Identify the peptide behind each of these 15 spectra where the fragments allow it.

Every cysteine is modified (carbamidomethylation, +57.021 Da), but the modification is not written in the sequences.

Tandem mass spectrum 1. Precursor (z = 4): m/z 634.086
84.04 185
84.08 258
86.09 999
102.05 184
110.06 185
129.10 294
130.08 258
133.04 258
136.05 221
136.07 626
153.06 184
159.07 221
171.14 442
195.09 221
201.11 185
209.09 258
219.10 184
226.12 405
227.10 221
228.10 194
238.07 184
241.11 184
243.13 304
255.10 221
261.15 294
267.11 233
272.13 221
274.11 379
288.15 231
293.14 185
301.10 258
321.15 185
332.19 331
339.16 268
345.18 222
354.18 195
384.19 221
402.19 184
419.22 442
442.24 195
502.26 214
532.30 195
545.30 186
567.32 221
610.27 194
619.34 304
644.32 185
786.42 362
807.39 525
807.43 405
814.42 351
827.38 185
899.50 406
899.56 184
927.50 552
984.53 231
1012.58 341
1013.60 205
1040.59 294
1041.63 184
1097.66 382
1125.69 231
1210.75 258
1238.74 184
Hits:
1. VVSGEVDRGILICGTGIGMSISANK - fairly high
Chemical formula: C106H185N31O36S2; Backbone bonds with an ion: 6 of 24; Neutral mass: 2532.315 Da
Fragment matches:
* 130.08 = y1-NH3
* 201.11 = y4-H2O++
* 332.19 = y3
* 402.19 = y4-NH3
* 419.22 = y4
* 532.30 = y5
* 619.34 = y6
* 807.39 = y8
* 807.43 = b16++

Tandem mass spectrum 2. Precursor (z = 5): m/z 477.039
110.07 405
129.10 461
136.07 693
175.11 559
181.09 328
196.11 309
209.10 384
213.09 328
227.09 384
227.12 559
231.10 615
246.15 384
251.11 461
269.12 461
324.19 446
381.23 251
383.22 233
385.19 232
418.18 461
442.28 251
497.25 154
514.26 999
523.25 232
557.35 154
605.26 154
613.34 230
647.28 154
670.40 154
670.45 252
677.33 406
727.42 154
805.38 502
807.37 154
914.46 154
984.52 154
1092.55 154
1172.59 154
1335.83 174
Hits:
1. ERLDYQHTEKPEELVMHAR - low
Neutral mass: 2380.159 Da
Fragment matches:
* 381.23 = b3-H2O
* 383.22 = y3
* 514.26 = b4
* 677.33 = b5
* 805.38 = b6

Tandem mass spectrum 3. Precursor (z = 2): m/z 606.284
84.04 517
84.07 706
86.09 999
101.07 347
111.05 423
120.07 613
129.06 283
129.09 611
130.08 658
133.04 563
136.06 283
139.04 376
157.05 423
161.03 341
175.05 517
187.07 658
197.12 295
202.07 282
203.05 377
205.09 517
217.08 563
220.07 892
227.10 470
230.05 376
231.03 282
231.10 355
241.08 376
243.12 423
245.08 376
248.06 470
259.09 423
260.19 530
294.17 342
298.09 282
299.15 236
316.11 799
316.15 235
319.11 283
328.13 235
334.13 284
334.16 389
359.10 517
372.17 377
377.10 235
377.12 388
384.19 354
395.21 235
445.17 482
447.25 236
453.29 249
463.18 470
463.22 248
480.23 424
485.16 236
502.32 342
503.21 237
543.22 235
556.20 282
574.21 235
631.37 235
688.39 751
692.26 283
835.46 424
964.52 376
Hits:
1. CSEFGEELIK - fairly high
Chemical formula: C52H82N12O19S; Backbone bonds with an ion: 5 of 9; Neutral mass: 1210.553 Da
Fragment matches:
* 359.10 = b3-H2O
* 502.32 = y4
* 631.37 = y5
* 688.39 = y6
* 835.46 = y7
* 964.52 = y8

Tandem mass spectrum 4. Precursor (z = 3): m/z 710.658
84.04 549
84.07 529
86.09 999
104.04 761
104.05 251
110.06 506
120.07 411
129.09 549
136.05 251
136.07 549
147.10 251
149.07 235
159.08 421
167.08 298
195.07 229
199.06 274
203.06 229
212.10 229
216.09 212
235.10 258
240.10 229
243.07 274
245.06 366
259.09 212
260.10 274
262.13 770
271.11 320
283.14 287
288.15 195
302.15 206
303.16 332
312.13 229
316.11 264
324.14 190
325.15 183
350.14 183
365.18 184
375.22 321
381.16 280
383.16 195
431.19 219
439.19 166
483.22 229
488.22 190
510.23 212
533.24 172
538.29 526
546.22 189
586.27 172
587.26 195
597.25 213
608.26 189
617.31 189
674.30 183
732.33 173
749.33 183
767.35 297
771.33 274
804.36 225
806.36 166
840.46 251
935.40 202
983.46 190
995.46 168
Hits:
1. KSDFMSALDTVMREEQNE - fairly high
Chemical formula: C87H140N24O34S2; Backbone bonds with an ion: 4 of 17; Neutral mass: 2128.952 Da
Fragment matches:
* 104.05 = immonium M
* 749.33 = b7-H2O
* 767.35 = b7
* 804.36 = y6
* 935.40 = y7
* 983.46 = b17-NH3++
* 995.46 = b9

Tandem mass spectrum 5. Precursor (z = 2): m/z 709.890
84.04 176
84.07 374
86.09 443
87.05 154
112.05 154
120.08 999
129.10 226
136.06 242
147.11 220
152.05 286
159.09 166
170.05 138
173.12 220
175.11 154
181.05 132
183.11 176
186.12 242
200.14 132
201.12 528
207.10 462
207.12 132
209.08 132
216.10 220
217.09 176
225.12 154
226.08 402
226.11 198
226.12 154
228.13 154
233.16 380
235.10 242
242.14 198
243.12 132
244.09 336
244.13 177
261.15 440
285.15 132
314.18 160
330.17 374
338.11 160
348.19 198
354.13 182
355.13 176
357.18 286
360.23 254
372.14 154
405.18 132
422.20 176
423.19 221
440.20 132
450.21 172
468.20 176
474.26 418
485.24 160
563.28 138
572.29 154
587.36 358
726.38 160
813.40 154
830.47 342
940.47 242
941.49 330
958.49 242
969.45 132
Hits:
1. LSFLADIEVALVE - fairly high
Chemical formula: C66H107N13O21; Backbone bonds with an ion: 3 of 12; Neutral mass: 1417.765 Da
Fragment matches:
* 201.12 = b2
* 348.19 = b3
* 958.49 = y9

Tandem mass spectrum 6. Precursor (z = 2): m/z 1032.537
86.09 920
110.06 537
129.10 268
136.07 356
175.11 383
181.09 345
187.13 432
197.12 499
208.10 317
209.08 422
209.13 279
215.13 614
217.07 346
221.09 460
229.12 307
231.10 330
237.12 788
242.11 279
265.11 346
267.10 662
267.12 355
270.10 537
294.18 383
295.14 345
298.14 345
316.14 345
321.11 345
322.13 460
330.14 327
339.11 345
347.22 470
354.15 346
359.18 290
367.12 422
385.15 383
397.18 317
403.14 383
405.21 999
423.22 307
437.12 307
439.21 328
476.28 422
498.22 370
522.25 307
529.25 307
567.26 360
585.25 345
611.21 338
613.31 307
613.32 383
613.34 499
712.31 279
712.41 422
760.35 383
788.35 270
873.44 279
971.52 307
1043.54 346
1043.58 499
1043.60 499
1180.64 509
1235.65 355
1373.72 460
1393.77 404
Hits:
1. EGTDLSIITYGAMVHESLK - fairly high
Chemical formula: C90H146N22O31S; Backbone bonds with an ion: 5 of 18; Neutral mass: 2063.059 Da
Fragment matches:
* 270.10 = b3-H2O
* 347.22 = y3
* 403.14 = b4
* 476.28 = y4
* 498.22 = b5-H2O
* 585.25 = b6-H2O
* 613.32 = y5
* 712.41 = y6

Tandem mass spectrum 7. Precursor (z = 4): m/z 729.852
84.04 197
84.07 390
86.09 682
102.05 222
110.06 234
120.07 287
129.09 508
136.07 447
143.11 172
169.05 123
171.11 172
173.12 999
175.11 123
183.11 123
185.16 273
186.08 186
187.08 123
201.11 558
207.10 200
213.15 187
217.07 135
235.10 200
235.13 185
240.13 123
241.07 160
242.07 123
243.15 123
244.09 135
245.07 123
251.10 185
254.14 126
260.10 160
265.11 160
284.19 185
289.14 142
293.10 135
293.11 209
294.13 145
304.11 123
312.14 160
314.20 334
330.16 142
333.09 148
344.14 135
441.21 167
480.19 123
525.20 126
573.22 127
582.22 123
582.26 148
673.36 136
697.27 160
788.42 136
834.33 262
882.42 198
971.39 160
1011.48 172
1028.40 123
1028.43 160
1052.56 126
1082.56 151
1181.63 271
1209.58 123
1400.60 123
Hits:
1. SILVAVYELNADEVCVIGHHDCGMSK - very low
2. SLLVAVYELNADEVCVIGHHDCGMSK - very low
I/L variants: identical fragment masses.
Neutral mass: 2915.379 Da
Fragment matches (top candidate):
* 314.20 = b3
* 697.27 = y6
* 834.33 = y7
* 971.39 = y8
* 1028.40 = y9
* 1400.60 = y12

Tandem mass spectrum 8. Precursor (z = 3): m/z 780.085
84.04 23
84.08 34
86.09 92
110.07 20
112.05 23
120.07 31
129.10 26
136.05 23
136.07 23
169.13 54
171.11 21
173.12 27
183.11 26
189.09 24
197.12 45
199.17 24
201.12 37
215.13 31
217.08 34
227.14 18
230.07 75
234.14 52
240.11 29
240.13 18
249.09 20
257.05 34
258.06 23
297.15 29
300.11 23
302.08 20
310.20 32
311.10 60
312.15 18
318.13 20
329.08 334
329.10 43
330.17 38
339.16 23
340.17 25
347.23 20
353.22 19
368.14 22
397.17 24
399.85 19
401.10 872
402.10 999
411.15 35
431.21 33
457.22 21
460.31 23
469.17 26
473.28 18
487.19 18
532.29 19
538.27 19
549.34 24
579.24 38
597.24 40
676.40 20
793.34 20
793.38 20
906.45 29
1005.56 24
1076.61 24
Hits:
1. YM(ox)TGQPVLVGTVAVETSELISK - fairly high
Chemical formula: C103H172N24O35S; Backbone bonds with an ion: 9 of 21; Neutral mass: 2337.233 Da
Fragment matches:
* 234.14 = y2
* 311.10 = b2
* 347.23 = y3
* 460.31 = y4
* 469.17 = b4
* 597.24 = b5
* 793.34 = b7
* 906.45 = b8
* 1005.56 = y9

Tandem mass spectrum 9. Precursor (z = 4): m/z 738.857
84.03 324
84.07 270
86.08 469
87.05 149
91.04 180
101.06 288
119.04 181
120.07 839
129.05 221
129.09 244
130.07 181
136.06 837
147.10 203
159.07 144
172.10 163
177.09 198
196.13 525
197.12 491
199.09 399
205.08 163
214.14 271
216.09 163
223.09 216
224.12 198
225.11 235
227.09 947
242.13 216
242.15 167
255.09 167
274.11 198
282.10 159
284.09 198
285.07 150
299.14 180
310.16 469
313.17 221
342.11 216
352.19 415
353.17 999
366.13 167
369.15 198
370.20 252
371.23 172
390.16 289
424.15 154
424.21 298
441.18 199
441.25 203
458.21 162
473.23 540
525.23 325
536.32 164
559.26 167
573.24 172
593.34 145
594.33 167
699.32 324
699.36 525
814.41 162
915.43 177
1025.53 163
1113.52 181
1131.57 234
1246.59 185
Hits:
1. QIQALGFSYDWDREINTTDPEYYK - low
Neutral mass: 2951.399 Da
Fragment matches:
* 242.15 = b2
* 370.20 = b3
* 424.21 = b4-NH3
* 441.25 = b4
* 458.21 = y7++
* 473.23 = y3
* 536.32 = b5-H2O
* 593.34 = b6-H2O
* 594.33 = b6-NH3
* 699.32 = y5
* 915.43 = y7

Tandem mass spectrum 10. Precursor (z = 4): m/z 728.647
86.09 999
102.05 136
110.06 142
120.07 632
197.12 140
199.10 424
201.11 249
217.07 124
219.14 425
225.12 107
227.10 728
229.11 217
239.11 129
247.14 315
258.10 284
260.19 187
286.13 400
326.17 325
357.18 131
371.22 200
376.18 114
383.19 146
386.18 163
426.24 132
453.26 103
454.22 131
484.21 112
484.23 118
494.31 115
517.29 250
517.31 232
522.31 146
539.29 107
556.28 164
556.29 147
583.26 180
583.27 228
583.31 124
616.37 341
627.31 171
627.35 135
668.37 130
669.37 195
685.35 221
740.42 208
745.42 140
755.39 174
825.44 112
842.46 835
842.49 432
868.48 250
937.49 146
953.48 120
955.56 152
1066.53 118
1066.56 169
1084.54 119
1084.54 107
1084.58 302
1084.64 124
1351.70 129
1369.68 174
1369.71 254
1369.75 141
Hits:
1. IGITHFAQSELGDIVFVELPEVGAEIK - fairly high
Chemical formula: C134H211N31O41; Backbone bonds with an ion: 12 of 26; Neutral mass: 2910.559 Da
Fragment matches:
* 357.18 = EVGA internal
* 371.22 = y3-H2O
* 517.29 = y5
* 522.31 = b5
* 583.27 = PEVGAE internal
* 616.37 = y6
* 669.37 = b6
* 685.35 = b13++
* 740.42 = b7
* 745.42 = y7
* 825.44 = y8-NH3
* 842.46 = y8
* 868.48 = b8
* 937.49 = b9-H2O
* 955.56 = y9
* 1066.53 = b10-H2O
* 1066.56 = y10-H2O
* 1084.54 = b10
* 1084.58 = y10
* 1351.70 = b13-H2O
* 1369.68 = b13

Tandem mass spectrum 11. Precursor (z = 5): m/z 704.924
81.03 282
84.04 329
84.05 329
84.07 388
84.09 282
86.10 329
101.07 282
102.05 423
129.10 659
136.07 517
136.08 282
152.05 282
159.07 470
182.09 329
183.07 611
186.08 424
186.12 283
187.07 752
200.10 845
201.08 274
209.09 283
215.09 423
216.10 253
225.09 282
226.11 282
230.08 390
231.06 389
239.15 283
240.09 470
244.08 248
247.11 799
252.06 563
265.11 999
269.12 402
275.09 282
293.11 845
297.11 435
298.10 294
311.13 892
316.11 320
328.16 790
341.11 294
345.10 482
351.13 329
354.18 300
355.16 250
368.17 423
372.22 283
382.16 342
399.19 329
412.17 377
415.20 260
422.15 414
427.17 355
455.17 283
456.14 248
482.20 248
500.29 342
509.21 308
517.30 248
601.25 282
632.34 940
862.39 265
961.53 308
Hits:
1. AQQAQGGANAEGKADDNVVDAEYEEVNDDQNKK - low
Neutral mass: 3519.584 Da
Fragment matches:
* 200.10 = b2
* 311.13 = b3-NH3
* 328.16 = b3
* 372.22 = y3-NH3
* 382.16 = b4-NH3
* 399.19 = b4
* 500.29 = y4-NH3
* 517.30 = y4
* 632.34 = y5

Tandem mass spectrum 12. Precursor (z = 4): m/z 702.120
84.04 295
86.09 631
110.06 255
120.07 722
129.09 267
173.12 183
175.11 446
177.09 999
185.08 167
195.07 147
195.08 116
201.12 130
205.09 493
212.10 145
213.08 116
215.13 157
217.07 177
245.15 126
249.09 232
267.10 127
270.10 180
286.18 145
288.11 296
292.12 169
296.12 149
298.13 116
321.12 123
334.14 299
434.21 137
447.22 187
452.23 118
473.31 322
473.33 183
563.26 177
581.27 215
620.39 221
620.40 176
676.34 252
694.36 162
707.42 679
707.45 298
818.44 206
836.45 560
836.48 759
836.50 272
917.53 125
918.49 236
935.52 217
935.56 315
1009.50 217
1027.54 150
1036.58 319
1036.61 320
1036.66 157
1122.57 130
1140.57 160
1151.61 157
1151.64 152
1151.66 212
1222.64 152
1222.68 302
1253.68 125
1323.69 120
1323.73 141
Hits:
1. GFEIIEHGGSLIQTTADTVESFGIKR - fairly high
Chemical formula: C124H197N33O41; Backbone bonds with an ion: 12 of 25; Neutral mass: 2804.451 Da
Fragment matches:
* 334.14 = b3
* 447.22 = b4
* 473.31 = y4
* 620.39 = y5
* 707.42 = y6
* 818.44 = y7-H2O
* 836.45 = y7
* 917.53 = y8-H2O
* 918.49 = y8-NH3
* 935.52 = y8
* 1036.58 = y9
* 1122.57 = b11-H2O
* 1140.57 = b11
* 1151.61 = y10
* 1222.64 = y11
* 1323.69 = y12

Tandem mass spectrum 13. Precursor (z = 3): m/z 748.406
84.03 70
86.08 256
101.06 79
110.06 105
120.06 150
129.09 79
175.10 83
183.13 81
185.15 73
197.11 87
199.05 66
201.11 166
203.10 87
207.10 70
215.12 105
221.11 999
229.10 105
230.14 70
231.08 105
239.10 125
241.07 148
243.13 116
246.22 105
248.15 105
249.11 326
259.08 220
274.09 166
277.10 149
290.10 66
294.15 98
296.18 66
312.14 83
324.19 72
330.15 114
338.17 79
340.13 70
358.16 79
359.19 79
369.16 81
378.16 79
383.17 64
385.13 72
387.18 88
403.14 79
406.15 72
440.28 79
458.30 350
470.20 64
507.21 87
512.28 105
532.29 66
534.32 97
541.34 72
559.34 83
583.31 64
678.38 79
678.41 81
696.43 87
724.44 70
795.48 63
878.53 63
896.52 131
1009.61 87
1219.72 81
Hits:
1. TFEEVLESADIITVHTPLTK - fairly high
Chemical formula: C101H163N23O34; Backbone bonds with an ion: 6 of 19; Neutral mass: 2242.196 Da
Fragment matches:
* 440.28 = y4-H2O
* 458.30 = y4
* 507.21 = b4
* 541.34 = y5-H2O
* 559.34 = y5
* 678.38 = y6-H2O
* 795.48 = y7
* 896.52 = y8
* 1009.61 = y9
* 1219.72 = y11-H2O

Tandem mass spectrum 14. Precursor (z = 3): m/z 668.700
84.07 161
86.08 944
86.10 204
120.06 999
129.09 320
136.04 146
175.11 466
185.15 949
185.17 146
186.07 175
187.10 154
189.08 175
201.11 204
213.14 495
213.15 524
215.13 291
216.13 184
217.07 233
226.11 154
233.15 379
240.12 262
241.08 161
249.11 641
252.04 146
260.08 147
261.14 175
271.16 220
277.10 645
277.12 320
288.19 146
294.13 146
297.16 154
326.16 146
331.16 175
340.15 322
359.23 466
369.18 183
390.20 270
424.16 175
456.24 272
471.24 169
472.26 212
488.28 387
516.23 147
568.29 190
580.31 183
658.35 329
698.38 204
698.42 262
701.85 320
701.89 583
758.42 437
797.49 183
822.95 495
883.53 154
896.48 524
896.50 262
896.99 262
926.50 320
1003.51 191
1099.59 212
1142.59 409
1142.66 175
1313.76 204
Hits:
1. VLFEISGVSEEVAREALR - fairly high
Chemical formula: C88H146N24O29; Backbone bonds with an ion: 6 of 17; Neutral mass: 2003.078 Da
Fragment matches:
* 86.10 = immonium L/I
* 185.17 = a2
* 488.28 = y4
* 580.31 = y10++
* 658.35 = y12++
* 758.42 = y14++
* 822.95 = y15++
* 896.48 = y16++
* 926.50 = y8-NH3
* 1142.59 = y10-NH3

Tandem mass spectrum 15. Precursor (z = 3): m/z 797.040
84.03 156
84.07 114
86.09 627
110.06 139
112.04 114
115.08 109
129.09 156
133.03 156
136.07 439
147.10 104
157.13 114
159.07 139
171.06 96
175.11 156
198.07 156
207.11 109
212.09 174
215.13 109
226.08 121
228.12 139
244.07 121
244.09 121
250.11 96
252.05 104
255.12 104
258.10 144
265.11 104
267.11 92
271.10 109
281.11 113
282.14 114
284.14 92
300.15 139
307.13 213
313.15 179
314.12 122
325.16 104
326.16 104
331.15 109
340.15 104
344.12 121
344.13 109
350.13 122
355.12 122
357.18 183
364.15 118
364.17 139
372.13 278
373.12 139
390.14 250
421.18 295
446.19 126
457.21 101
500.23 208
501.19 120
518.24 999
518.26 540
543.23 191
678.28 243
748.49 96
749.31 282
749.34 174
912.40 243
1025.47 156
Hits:
1. DALNEYTQTIGSALYACPGGCK - fairly high
Chemical formula: C101H157N27O36S2; Backbone bonds with an ion: 7 of 21; Neutral mass: 2388.098 Da
Fragment matches:
* 159.07 = a2
* 364.17 = y3
* 421.18 = y4
* 518.24 = y5
* 543.23 = b5
* 678.28 = y6
* 749.31 = y7
* 1025.47 = y9

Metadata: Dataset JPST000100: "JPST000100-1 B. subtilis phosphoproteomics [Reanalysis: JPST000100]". Species: Bacillus subtilis. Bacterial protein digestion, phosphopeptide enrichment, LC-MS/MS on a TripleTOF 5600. The proteins underwent trypsin digestion. Instrument for these spectra: TripleTOF 5600.